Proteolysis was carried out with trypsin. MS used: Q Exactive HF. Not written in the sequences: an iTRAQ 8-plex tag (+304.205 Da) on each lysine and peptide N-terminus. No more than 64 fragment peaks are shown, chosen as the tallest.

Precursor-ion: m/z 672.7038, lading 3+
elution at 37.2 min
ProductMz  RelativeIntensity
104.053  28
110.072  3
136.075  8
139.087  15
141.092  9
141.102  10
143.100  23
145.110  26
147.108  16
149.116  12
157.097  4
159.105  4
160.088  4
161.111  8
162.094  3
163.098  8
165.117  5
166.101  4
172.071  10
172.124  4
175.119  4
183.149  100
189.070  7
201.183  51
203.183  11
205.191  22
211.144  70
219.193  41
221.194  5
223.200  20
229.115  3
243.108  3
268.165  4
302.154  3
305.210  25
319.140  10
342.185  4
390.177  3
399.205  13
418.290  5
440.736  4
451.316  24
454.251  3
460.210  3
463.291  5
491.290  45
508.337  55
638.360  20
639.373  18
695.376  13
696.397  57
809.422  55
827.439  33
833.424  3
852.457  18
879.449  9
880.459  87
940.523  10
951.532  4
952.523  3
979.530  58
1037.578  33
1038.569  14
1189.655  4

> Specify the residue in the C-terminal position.
Lysine, i.e. K.

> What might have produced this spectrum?
WFGNAVPLMGMGK
Conf.: firm, 99%
Other possibilities: none in contention

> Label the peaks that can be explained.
{"imm M": 104.053, "int(GN)": 172.071, "int(PL-28)": 183.149, "int(MG)": 189.070, "int(PL)": 211.144, "int(GNA)": 243.108, "int(AVP)": 268.165, "int(LMG)": 302.154, "whole tag": 305.210, "int(FGN)": 319.140, "int(PLM)": 342.185, "int(FGNA)": 390.177, "int(PLMG)": 399.205, "y1": 451.316, "a1": 463.291, "b1": 491.290, "y2": 508.337, "b2": 638.360, "y3": 639.373, "b3": 695.376, "y4": 696.397, "b4": 809.422, "y5": 827.439, "b5": 880.459, "y6": 940.523, "a6": 951.532, "b6": 979.530, "y7": 1037.578, "b8": 1189.655}